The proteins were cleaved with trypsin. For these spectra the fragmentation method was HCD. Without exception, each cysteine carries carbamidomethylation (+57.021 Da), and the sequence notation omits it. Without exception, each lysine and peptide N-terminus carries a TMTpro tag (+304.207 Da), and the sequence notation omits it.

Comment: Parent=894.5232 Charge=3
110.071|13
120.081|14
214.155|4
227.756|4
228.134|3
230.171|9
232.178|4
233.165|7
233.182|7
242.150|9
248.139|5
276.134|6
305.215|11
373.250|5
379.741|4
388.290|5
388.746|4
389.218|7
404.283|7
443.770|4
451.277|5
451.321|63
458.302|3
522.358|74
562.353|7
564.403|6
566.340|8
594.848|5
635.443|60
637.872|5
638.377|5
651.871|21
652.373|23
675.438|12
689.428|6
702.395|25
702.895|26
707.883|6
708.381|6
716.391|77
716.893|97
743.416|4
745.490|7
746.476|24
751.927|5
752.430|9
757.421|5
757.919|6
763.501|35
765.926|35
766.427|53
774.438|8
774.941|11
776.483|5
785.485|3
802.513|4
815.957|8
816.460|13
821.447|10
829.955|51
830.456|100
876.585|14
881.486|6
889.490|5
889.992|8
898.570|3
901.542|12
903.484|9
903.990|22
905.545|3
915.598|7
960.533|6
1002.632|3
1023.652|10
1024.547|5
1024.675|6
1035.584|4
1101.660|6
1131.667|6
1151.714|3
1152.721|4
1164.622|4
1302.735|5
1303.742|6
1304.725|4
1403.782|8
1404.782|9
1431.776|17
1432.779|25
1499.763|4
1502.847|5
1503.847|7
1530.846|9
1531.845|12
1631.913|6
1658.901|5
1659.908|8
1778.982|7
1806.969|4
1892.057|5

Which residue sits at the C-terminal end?
K, lysine.

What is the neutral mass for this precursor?
The m/z less the proton mass (1.00728), all multiplied by 3, is 2680.548 Da.

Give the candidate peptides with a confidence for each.
- RVEILSEGNEVQFIQLAK, very strong, 99%

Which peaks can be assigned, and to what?
mz,ion
830.456,b12^2 M+1
716.893,b10^2 M+1
716.391,b10^2
522.358,y2
451.321,y1
635.443,y3
766.427,b11^2 M+1
829.955,b12^2
765.926,b11^2
763.501,y4
1432.779,b10 M+1
746.476,y4-17
652.373,b9^2 M+1
651.871,b9^2
1431.776,b10
120.081,F immonium
876.585,y5
1531.845,b11 M+1
305.215,cleaved tag
1023.652,y6
821.447,b12-17^2
903.484,b13^2
1530.846,b11
242.150,internal IQ
1404.782,a10 M+1
1659.908,b12 M+1
1403.782,a10
566.340,b7^2
1503.847,a11 M+1
389.218,internal QFI
745.490,y4-18
915.598,b5
1303.742,b9 M+1
708.381,b10-17^2 M+1
707.883,b10-17^2
276.134,internal QF
689.428,b3
1131.667,b7
757.919,b11-17^2 M+1
1302.735,b9
248.139,internal QF-28
594.848,b8^2
1502.847,a11
757.421,b11-17^2
1658.901,b12
214.155,internal IQ-28
1152.721,y7 M+1
802.513,b4
228.134,internal VQ
785.485,b4-17
458.302,b5^2
1151.714,y7
898.570,b5-17
1002.632,b6
Further peaks fit a co-eluting peptide: VSALTQMESACVSIHEALK, charge 3, m/z 894.82; its peaks: b3 562.353, y2 564.403, b4 675.438, b5 776.483, y5 901.542, b7 1035.584, y7 1101.660, b8 1164.622